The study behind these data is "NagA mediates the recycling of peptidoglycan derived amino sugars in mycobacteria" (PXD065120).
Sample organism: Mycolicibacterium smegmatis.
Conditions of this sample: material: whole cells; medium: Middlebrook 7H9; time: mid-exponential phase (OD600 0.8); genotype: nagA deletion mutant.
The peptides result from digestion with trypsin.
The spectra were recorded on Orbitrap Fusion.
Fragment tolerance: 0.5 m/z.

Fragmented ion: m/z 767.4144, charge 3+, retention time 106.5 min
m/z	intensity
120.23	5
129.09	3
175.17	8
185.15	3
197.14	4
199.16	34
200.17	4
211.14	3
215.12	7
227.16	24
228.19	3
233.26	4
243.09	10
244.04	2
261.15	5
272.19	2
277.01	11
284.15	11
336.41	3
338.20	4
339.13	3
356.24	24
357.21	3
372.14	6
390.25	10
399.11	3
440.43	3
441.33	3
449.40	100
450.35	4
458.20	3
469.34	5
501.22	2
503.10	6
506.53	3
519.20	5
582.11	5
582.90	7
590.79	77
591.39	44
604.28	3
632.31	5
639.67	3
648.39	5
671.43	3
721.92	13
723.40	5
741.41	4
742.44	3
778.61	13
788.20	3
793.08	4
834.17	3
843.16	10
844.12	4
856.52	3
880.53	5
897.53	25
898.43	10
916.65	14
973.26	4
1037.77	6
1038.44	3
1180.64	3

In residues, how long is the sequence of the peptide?
A total of 20 residues.

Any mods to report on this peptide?
No, there is none to report.

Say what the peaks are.
Imm-F	120.23
y(1)	175.17
a(2)	199.16
b(2)	227.16
b(3)-H2O	338.20
b(3)	356.24
b(3) 13C	357.21
y(8) 2+	449.40
b(4)	469.34
y(11) 2+	590.79
y(12) 2+	648.39
y(6)	671.43
y(13) 2+	721.92
y(14) 2+	778.61
y(15) 2+	843.16
y(8)-NH3	880.53
y(8)	897.53
y(8) 13C	898.43
y(16) 2+	916.65
y(17) 2+	973.26
y(18) 2+	1037.77
y(11)	1180.64

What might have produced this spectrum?
1. LIELFELFDPADPEVIAGRR | 0.99

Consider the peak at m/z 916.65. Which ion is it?
You are looking at y(16) 2+ at m/z 916.65, which corresponds to the last 16 residues (FELFDPADPEVIAGRR), charge 2+.